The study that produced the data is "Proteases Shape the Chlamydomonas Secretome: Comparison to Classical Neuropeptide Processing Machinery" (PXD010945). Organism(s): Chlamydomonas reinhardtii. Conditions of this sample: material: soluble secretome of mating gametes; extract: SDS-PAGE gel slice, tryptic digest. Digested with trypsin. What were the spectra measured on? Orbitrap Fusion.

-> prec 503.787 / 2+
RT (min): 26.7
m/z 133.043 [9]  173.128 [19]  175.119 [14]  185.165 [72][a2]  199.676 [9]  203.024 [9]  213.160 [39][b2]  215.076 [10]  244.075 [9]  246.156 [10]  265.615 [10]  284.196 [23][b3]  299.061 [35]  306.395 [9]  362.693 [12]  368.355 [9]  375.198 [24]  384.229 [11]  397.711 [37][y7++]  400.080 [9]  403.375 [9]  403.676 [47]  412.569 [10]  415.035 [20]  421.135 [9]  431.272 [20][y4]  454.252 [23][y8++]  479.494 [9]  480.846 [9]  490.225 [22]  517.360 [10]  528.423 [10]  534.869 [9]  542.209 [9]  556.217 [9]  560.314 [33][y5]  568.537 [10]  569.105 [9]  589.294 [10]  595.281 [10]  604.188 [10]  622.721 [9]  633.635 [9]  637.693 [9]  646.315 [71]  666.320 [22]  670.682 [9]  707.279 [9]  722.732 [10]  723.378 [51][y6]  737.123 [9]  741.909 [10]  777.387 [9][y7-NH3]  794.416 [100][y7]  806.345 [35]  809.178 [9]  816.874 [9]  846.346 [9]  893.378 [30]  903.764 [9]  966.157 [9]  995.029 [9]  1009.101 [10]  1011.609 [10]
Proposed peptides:
* VLAYEAGRK: 0.99
Cleavages seen: 5 of 8
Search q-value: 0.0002
Source protein: Uncharacterized protein (CHLRE_06g294950v5, A0A2K3DQI2)
Residues: 279-287
Observed mass: 1005.559 Da